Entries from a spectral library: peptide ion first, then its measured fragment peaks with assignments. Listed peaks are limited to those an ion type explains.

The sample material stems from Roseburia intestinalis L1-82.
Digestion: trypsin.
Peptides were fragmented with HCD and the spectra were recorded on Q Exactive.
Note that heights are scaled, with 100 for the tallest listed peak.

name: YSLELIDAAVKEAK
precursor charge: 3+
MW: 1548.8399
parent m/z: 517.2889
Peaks
peak_mz 129.102; relInt 24; assignment y1-H2O
peak_mz 130.086; relInt 6; assignment y1-NH3
peak_mz 136.076; relInt 100; assignment immonium Y
peak_mz 147.113; relInt 9; assignment y1
peak_mz 199.180; relInt 12; assignment LI-CO internal
peak_mz 200.139; relInt 3; assignment y2-H2O
peak_mz 201.123; relInt 20; assignment y2-NH3
peak_mz 215.139; relInt 23; assignment LE-CO internal
peak_mz 218.150; relInt 12; assignment y2
peak_mz 223.107; relInt 34; assignment a2
peak_mz 227.175; relInt 3; assignment LI internal
peak_mz 228.170; relInt 2; assignment VK internal
peak_mz 229.118; relInt 5; assignment ID internal
peak_mz 233.092; relInt 4; assignment b2-H2O
peak_mz 243.134; relInt 31; assignment LE internal
peak_mz 251.102; relInt 14; assignment b2
peak_mz 258.108; relInt 6; assignment DAA internal
peak_mz 329.181; relInt 6; assignment y3-H2O
peak_mz 330.165; relInt 15; assignment y3-NH3
peak_mz 342.202; relInt 2; assignment LID internal
peak_mz 346.176; relInt 4; assignment b3-H2O
peak_mz 347.193; relInt 5; assignment y3
peak_mz 356.217; relInt 8; assignment LEL internal
peak_mz 357.176; relInt 6; assignment DAAV internal
peak_mz 358.718; relInt 4; assignment y7++
peak_mz 371.192; relInt 3; assignment IDAA internal
peak_mz 416.232; relInt 3; assignment y8++
peak_mz 428.250; relInt 2; assignment AVKE internal
peak_mz 443.250; relInt 5; assignment SLEL internal
peak_mz 472.774; relInt 6; assignment y9++
peak_mz 475.287; relInt 12; assignment y4
peak_mz 529.316; relInt 7; assignment y10++
peak_mz 574.355; relInt 7; assignment y5
peak_mz 584.832; relInt 4; assignment y11-H2O++
peak_mz 593.837; relInt 3; assignment y11++
peak_mz 645.393; relInt 9; assignment y6
peak_mz 693.895; relInt 2; assignment y13++
peak_mz 694.398; relInt 2; assignment y13++ 13C
peak_mz 716.429; relInt 11; assignment y7
peak_mz 831.455; relInt 31; assignment y8
peak_mz 944.540; relInt 16; assignment y9
peak_mz 1057.624; relInt 7; assignment y10
peak_mz 1186.667; relInt 3; assignment y11
Match confidence: 0.99

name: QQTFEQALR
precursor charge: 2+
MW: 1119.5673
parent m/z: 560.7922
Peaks
peak_mz 84.045; relInt 37; assignment immonium E-H2O
peak_mz 86.097; relInt 41; assignment immonium L/I
peak_mz 101.071; relInt 24; assignment a1
peak_mz 102.055; relInt 8; assignment immonium E
peak_mz 120.081; relInt 100; assignment immonium F
peak_mz 158.092; relInt 7; assignment y1-NH3
peak_mz 175.119; relInt 37; assignment y1
peak_mz 221.128; relInt 18; assignment TF-CO internal
peak_mz 239.114; relInt 27; assignment b2-H2O
peak_mz 240.098; relInt 32; assignment b2-NH3
peak_mz 249.123; relInt 10; assignment TF internal
peak_mz 257.124; relInt 7; assignment b2
peak_mz 271.176; relInt 4; assignment y2-NH3
peak_mz 277.118; relInt 5; assignment FE internal
peak_mz 288.203; relInt 9; assignment y2
peak_mz 340.161; relInt 4; assignment b3-H2O
peak_mz 341.145; relInt 20; assignment b3-NH3
peak_mz 342.213; relInt 4; assignment y3-NH3
peak_mz 359.240; relInt 21; assignment y3
peak_mz 470.272; relInt 5; assignment y4-NH3
peak_mz 487.298; relInt 30; assignment y4
peak_mz 487.755; relInt 4; assignment y8-H2O++
peak_mz 551.786; relInt 52; assignment p-H2O++
peak_mz 598.332; relInt 7; assignment y5-H2O
peak_mz 616.341; relInt 40; assignment y5
peak_mz 763.409; relInt 28; assignment y6
peak_mz 815.369; relInt 4; assignment b7-H2O
peak_mz 864.457; relInt 57; assignment y7
peak_mz 992.511; relInt 3; assignment y8
Match confidence: 0.99

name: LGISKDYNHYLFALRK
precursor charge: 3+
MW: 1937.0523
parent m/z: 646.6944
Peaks
peak_mz 136.076; relInt 100; assignment immonium Y
peak_mz 143.118; relInt 22; assignment a2
peak_mz 147.113; relInt 21; assignment y1
peak_mz 171.113; relInt 20; assignment b2
peak_mz 303.214; relInt 13; assignment y2
peak_mz 487.335; relInt 13; assignment y4
peak_mz 514.762; relInt 14; assignment b9++
peak_mz 608.995; relInt 12; assignment y15+++
peak_mz 634.404; relInt 39; assignment y5
peak_mz 720.376; relInt 16; assignment y11++
peak_mz 747.487; relInt 65; assignment y6
peak_mz 827.940; relInt 26; assignment y13++
peak_mz 891.457; relInt 15; assignment b8
peak_mz 910.551; relInt 39; assignment y7
peak_mz 912.990; relInt 15; assignment y15++
Match confidence: 0.99